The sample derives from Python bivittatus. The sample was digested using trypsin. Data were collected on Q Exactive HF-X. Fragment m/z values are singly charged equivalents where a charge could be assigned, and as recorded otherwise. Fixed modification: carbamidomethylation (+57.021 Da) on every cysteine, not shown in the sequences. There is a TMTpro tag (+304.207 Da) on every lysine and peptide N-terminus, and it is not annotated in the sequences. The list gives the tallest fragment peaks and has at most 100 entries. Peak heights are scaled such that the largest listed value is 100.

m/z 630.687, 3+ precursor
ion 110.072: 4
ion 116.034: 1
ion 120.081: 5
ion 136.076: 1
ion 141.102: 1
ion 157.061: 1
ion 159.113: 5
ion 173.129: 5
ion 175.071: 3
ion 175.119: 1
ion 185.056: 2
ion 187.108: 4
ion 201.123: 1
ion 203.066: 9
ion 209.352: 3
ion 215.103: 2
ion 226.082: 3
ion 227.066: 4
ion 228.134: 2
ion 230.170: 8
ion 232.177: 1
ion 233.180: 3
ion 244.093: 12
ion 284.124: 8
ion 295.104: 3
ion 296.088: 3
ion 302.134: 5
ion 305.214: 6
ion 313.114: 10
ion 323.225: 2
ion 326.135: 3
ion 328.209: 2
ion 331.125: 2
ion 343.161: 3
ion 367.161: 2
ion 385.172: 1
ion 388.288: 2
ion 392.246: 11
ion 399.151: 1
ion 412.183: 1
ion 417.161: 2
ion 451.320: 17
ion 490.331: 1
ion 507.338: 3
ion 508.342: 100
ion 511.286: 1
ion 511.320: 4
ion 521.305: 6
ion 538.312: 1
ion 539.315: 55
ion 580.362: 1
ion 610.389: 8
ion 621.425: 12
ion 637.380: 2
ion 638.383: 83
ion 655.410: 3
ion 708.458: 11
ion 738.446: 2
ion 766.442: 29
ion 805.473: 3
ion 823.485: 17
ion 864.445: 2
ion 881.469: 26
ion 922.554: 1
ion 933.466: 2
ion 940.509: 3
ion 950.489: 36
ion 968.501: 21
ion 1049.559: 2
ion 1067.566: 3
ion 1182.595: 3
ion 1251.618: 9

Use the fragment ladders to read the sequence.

The precursor appears at m/z 630.687 with charge 3+; its neutral mass is 1889.039 Da.

Series: y; read from: C-terminus; start: water plus a proton (19.018):
y1 451.320: +432.302 = K(+304.21)
y2 508.342: +57.022 = G
y3 621.425: +113.083 = L/I
y4 708.458: +87.033 = S
y5 823.485: +115.027 = perhaps D
y6 922.554: +99.069 = V
Between the last y ion and the whole peptide (MH+): 967.49 = a stretch of undetermined residues

The b-ion series, read from the N-terminus, with a start of 1.007 (one proton):
b1 392.246: +391.239 = S with the terminal +304.21
b2 539.315: +147.069 = F
b3 638.383: +99.068 = V
b4 766.442: +128.059 = Q
b5 881.469: +115.027 = D
b6 968.501: +87.032 = S
b7 1067.566: +99.065 = V
b8 1182.595: +115.029 = perhaps D

Result: SFVQDSV<gap 115.029>SLGK, incomplete where a mass is shown. L is written for L/I.

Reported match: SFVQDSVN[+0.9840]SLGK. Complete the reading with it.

N[+0.9840] accounts for the 115.029 gap (calc. 115.027).
The peptide's calculated mass is 1889.039 Da.

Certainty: confident
Fragment ions: 120.081 immonium F, 159.113 internal SV-CO, 173.129 internal SL-CO, 175.071 internal DS-CO, 185.056 internal DS-H2O, 187.108 internal SV, 201.123 internal SL, 203.066 internal DS, 215.103 internal VN[+0.9840], 228.134 internal VQ, 244.093 internal QD, 284.124 internal DSV-H2O, 302.134 internal DSV, 305.214 intact tag, 313.114 internal QDS-H2O, 331.125 internal QDS, 343.161 internal VQD, 392.246 b1, 417.161 internal DSVN[+0.9840], 451.320 y1, 490.331 y2-H2O, 508.342 y2, 511.320 a2, 521.305 b2-H2O, 539.315 b2, 610.389 a3, 621.425 y3, 638.383 b3, 708.458 y4, 738.446 a4, 766.442 b4, 805.473 y5-H2O, 823.485 y5, 864.445 b5-NH3, 881.469 b5, 922.554 y6, 940.509 a6, 950.489 b6-H2O, 968.501 b6, 1049.559 b7-H2O, 1067.566 b7, 1182.595 b8, 1251.618 b9-H2O